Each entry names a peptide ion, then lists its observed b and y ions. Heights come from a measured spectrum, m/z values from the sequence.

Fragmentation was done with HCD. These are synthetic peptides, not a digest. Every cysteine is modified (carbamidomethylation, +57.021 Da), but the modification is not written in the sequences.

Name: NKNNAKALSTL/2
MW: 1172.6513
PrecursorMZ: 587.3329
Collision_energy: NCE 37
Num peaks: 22
132.102 45 y_1
233.150 100 y_2
243.145 50 b_2
320.182 14 y_3
335.685 2 b_6++
357.188 27 b_3
371.204 12 b_7++
427.746 6 b_8++
466.264 2 y_9++
471.231 7 b_4
521.786 6 b_10++
530.311 9 y_10++
542.268 31 b_5
632.398 23 y_6
670.363 12 b_6
703.435 13 y_7
741.400 14 b_7
817.478 11 y_8
854.484 16 b_8
931.521 16 y_9
941.516 7 b_9
1042.564 1 b_10

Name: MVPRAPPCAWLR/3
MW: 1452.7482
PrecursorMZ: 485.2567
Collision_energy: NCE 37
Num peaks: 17
175.119 21 y_1
231.116 6 b_2
288.203 4 y_2
401.705 2 y_6++
450.231 7 y_7++
474.282 8 y_3
484.270 2 b_4
545.319 11 y_4
555.307 5 b_5
563.801 4 y_9++
612.327 100 y_10++
661.861 6 y_11++
705.350 6 y_5
802.403 10 y_6
899.456 17 y_7
909.443 2 b_8
970.493 16 y_8

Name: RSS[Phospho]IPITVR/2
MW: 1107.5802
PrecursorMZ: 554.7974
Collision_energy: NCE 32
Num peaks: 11
175.119 95 y_1
244.140 30 b_2
274.187 9 y_2
293.190 4 y_5++
375.235 13 y_3
411.139 6 b_3
524.223 8 b_4
585.372 100 y_5
698.456 86 y_6
734.360 13 b_6
865.454 6 y_7

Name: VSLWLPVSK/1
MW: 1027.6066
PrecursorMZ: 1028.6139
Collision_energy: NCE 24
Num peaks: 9
234.145 2 y_2
430.266 100 y_4
486.271 8 b_4
543.350 14 y_5
599.355 17 b_5
696.408 4 b_6
729.429 6 y_6
795.476 7 b_7
882.508 3 b_8

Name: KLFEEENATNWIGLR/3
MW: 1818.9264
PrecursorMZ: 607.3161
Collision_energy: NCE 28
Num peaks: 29
175.119 10 y_1
229.658 2 y_4++
242.186 6 b_2
288.203 4 y_2
322.698 9 y_5++
345.224 100 y_3
379.719 5 y_6++
388.695 2 b_6++
389.255 7 b_3
430.243 6 y_7++
445.716 8 b_7++
458.309 76 y_4
481.235 9 b_8++
518.297 5 b_4
531.759 11 b_9++
587.304 2 y_10++
588.780 3 b_10++
644.388 57 y_5
647.340 9 b_5
681.820 12 b_11++
758.431 75 y_6
776.383 17 b_6
859.478 32 y_7
890.425 33 b_7
930.516 4 y_8
961.463 33 b_8
1062.510 12 b_9
1176.553 18 b_10
1362.632 3 b_11

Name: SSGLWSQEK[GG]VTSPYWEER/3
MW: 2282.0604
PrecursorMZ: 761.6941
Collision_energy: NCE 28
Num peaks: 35
175.071 7 b_2
175.119 6 y_1
232.093 21 b_3
304.162 9 y_2
345.177 16 b_4
433.204 9 y_3
440.203 36 y_6++
483.719 7 y_7++
531.256 17 b_5
534.243 2 y_8++
559.267 5 b_9++
618.288 3 b_6
619.283 22 y_4
659.325 5 b_11++
704.846 7 y_10++
746.347 3 b_7
751.368 2 b_13++
769.368 8 y_11++
782.347 15 y_5
833.397 3 y_12++
875.389 9 b_8
876.913 18 y_13++
879.400 100 y_6
966.432 57 y_7
969.953 27 y_14++
1026.495 4 y_15++
1055.005 6 y_16++
1067.479 73 y_8
1117.527 7 b_9
1166.548 26 y_9
1216.596 4 b_10
1317.643 2 b_11
1404.675 2 b_12
1408.686 5 y_10
1537.728 3 y_11

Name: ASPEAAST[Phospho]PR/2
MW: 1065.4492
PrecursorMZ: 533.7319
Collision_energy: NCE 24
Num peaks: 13
159.076 2 b_2
272.172 10 y_2
385.172 1 b_4
453.186 1 y_3
454.697 100 y_8++
456.209 2 b_5
498.213 3 y_9++
527.246 1 b_6
540.218 4 y_4
611.255 6 y_5
682.292 9 y_6
811.335 3 y_7
908.387 5 y_8

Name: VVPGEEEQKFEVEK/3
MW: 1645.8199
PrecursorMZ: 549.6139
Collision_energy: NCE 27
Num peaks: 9
147.113 2 y_1
199.144 13 b_2
276.155 2 y_2
375.224 1 y_3
454.248 1 y_7++
647.812 1 y_10++
651.335 2 y_5
676.322 7 y_11++
724.849 100 y_12++

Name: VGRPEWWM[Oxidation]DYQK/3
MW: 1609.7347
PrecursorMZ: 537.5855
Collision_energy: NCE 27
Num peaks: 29
147.113 24 y_1
157.097 4 b_2
270.150 5 b_5++
275.171 11 y_2
313.198 19 b_3
350.652 12 y_5++
363.190 35 b_6++
410.251 2 b_4
438.235 26 y_3
443.692 34 y_6++
456.230 40 b_7++
529.747 18 b_8++
536.732 7 y_7++
539.294 66 b_5
553.262 63 y_4
587.261 13 b_9++
649.779 4 y_9++
668.793 5 b_10++
700.297 100 y_5
725.373 82 b_6
727.830 6 y_10++
732.822 4 b_11++
756.340 87 y_11++
886.376 32 y_6
911.452 14 b_7
1058.488 2 b_8
1072.456 3 y_7
1173.515 3 b_9
1336.578 2 b_10

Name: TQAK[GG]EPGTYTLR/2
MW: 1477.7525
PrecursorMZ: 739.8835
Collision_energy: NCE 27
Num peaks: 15
175.119 5 y_1
230.114 28 b_2
301.151 11 b_3
389.251 3 y_3
543.289 12 b_4
552.314 5 y_4
589.812 6 y_9++
625.330 23 y_10++
653.362 3 y_5
672.331 21 b_5
710.383 3 y_6
807.436 100 y_7
936.479 51 y_8
1178.616 16 y_9
1249.654 36 y_10

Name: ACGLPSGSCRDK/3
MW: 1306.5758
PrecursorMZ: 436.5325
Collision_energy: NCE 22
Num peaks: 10
147.113 1 y_1
232.075 17 b_2
289.096 5 b_3
402.181 2 b_4
453.709 53 y_8++
510.251 5 y_9++
538.761 100 y_10++
618.777 17 y_11++
809.357 2 y_7
906.410 4 y_8

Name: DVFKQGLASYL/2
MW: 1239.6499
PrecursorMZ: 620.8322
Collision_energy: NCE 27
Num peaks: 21
132.102 29 y_1
215.103 59 b_2
295.165 100 y_2
362.171 11 b_3
382.197 18 y_3
394.719 7 b_7++
430.237 10 b_8++
453.234 10 y_4
473.753 15 b_9++
513.785 12 y_9++
566.318 2 y_5
618.325 10 b_5
623.340 4 y_6
675.346 7 b_6
751.398 6 y_7
788.430 24 b_7
859.467 34 b_8
879.493 26 y_8
946.499 70 b_9
1026.562 42 y_9
1109.563 15 b_10